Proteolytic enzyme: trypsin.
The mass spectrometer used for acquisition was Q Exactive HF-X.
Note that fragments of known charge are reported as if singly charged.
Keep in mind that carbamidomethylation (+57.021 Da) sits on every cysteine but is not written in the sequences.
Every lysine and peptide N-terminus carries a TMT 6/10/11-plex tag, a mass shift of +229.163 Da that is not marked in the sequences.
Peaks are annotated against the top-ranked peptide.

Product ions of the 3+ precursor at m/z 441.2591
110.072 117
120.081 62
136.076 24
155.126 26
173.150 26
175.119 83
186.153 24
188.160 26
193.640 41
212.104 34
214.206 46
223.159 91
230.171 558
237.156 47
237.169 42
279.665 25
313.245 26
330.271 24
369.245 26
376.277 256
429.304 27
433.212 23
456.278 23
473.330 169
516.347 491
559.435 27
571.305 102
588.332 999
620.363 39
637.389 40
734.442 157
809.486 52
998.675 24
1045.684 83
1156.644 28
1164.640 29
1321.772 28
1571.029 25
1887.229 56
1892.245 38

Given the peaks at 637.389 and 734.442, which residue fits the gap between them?
Taking the difference yields 97.053, in agreement with proline (P), residue mass 97.053.

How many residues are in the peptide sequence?
Its length is 7 residues.

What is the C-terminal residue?
It is lysine (K).

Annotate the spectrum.
588.33 b3 | 230.17 tag ion | 376.28 y1 | 734.44 y4 | 571.31 b3-NH3 | 120.08 imm F | 237.16 b2++ | 193.64 b1++ | 637.39 y3 | 620.36 y3-NH3 | 212.10 PN internal | 1321.77 p | 456.28 b2-NH3

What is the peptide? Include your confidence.
1) RSDPNFK: 0.99

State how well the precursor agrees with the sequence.
The calculated value is m/z 441.2591, and the resulting error is -0.1 ppm.

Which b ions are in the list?
b1, b2 and b3.